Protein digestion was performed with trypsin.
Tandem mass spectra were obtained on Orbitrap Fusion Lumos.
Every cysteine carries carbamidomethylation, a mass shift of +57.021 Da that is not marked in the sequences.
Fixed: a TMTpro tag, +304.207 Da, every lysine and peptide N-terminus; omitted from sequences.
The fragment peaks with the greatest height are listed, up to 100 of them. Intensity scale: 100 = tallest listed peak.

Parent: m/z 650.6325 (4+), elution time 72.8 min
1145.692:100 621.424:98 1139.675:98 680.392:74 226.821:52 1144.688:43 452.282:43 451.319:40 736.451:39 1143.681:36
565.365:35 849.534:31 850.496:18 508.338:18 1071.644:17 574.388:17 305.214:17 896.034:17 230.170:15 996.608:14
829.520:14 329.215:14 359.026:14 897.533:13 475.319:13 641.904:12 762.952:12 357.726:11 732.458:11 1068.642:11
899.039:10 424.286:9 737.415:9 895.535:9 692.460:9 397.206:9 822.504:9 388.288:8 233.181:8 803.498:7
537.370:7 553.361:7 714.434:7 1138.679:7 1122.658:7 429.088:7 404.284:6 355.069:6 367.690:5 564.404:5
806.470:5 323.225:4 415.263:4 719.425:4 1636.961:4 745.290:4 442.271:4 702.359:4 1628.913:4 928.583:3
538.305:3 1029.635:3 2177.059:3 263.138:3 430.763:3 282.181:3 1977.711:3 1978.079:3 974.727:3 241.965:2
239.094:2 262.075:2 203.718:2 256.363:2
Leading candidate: VAVTGAGQSPALDVTVHAIGK
Match confidence: 0.99
Formula: C103[13C]14H197N27[15N]4O34 | Cleavages seen: 15 of 20 | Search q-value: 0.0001 | Observed mass: 2598.501 Da
Assigned peaks: 282.181 is int. PAL | 305.214 is cleaved tag | 397.206 is int. PALD | 404.284 is b1 | 415.263 is y5 2+ | 451.319 is y1 | 475.319 is b2 | 508.338 is y2 | 574.388 is b3 | 621.424 is y3 | 692.460 is y4 | 714.434 is y11 2+ | 732.458 is b5 | 762.952 is y12 2+ | 803.498 is b6 | 806.470 is y13 2+ | 829.520 is y5 | 928.583 is y6 | 1029.635 is y7